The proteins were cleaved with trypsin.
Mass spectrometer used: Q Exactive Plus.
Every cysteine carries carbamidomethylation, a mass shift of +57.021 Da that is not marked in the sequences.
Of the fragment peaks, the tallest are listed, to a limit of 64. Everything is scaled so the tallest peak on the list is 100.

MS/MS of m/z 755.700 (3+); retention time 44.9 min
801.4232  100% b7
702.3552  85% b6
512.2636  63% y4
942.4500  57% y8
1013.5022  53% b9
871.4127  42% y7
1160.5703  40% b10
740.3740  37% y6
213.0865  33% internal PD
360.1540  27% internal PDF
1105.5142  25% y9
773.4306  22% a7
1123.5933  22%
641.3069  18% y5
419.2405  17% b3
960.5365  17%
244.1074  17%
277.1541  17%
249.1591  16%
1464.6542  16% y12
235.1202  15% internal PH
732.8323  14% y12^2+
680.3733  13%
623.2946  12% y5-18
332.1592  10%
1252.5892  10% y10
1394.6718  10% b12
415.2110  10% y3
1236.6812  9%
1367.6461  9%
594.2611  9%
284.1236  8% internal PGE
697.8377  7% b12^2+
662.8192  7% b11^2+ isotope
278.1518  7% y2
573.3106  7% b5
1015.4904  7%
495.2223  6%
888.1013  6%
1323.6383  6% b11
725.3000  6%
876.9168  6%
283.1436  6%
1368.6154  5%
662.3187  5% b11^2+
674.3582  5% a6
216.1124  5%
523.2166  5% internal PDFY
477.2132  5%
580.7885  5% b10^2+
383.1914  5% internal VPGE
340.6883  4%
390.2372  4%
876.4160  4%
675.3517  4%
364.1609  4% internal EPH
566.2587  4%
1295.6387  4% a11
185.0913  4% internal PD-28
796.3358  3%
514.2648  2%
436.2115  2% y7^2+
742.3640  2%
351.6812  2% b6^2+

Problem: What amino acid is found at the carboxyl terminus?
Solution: K, lysine.

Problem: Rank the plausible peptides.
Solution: RYVPGEVPDFYAMVEPHMK - secure